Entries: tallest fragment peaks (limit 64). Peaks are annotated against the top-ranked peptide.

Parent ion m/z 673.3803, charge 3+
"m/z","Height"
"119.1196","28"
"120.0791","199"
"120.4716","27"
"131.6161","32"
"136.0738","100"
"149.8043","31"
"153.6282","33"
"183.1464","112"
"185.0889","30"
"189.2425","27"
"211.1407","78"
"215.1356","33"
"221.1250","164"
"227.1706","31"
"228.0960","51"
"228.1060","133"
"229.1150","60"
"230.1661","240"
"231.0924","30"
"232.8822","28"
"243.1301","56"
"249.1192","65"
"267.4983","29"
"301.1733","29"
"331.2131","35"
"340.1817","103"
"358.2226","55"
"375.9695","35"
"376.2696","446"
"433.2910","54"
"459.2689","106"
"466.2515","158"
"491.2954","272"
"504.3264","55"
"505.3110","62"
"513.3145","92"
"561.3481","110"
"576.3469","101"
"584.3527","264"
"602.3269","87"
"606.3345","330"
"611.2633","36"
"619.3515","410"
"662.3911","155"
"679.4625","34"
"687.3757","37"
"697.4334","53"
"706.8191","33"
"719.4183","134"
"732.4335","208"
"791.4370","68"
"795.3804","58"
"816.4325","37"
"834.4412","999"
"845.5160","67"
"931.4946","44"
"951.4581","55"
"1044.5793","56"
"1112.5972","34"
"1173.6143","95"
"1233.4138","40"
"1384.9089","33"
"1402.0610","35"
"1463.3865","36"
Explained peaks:
m/z 376.2696: y1
m/z 230.1661: intact tag
m/z 732.4335: y4
m/z 1173.6143: b10
m/z 845.5160: y5
m/z 505.3110: y2
m/z 931.4946: b8
m/z 331.2131: b1
Putative peptide: [TMT6plex]-TSGGQSLAELIVQEK[TMT6plex], probability 0.90
Modifications: a TMT 6/10/11-plex tag on the N-terminus and a TMT 6/10/11-plex tag on K15; Elemental formula: C82[13C]8H154N20[15N]2O29; Precursor mass error: -13.4 ppm; Matched intensity: 18%; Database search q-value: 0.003; Protein match: Myosin-binding protein C, cardiac-type (Mybpc3, O70468); Protein positions: 525-539; Species: Mus musculus; Measured neutral mass: 2017.119 Da

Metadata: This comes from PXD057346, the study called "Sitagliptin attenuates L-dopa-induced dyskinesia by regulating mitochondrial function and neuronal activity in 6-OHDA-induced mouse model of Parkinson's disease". Sample organism: Mus musculus. Conditions of this sample: run type: fraction series; material: striatum; mixed conditions: vehicle + L-dopa and sitagliptin + L-dopa; fraction: fraction 07. enzyme=trypsin. Instrument and fragmentation method: Orbitrap Exploris 240, HCD.